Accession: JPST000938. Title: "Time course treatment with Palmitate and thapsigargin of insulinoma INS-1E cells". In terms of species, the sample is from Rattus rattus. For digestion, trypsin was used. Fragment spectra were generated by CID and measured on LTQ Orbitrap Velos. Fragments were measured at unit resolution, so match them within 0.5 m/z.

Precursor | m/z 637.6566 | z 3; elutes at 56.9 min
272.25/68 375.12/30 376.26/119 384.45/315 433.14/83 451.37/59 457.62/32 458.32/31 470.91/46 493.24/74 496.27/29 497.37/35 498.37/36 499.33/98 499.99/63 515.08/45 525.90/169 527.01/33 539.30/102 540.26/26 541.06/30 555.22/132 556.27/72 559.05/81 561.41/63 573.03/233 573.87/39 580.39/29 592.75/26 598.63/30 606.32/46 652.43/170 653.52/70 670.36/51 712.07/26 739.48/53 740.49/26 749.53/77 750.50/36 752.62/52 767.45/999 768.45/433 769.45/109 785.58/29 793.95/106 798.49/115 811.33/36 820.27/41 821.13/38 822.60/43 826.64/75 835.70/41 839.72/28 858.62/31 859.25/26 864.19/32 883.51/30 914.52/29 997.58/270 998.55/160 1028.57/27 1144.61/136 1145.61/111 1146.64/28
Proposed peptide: [iTRAQ8plex]-AYLSSGGGFPDGPEPR (99%)
Mods: an iTRAQ 8-plex tag on the N-terminus
Elemental formula: C78[13C]7H127N22[15N]O27
Precursor error: +0.1 ppm
Cleavages seen: 12 of 15
Precursor neutral mass: 1909.948 Da
Ion assignments: y2+ at 272.25 | y4+ at 498.37 | y5+ at 555.22 | y6+ at 670.36 | y7+ at 767.45 | y7++ at 384.45 | y8+ at 914.52 | y10+ at 1028.57 | b1+ at 376.26 | b2+ at 539.30 | b3+ at 652.43 | b4+ at 739.48 | b5+ at 826.64 | b6+ at 883.51 | b8+ at 997.58 | b8++ at 499.33 | b9+ at 1144.61 | b9++ at 573.03 | a5+ at 798.49 | b2+ iso1 at 540.26 | b3+ iso1 at 653.52 | b4+ iso1 at 740.49 | b8+ iso1 at 998.55 | b9+ iso1 at 1145.61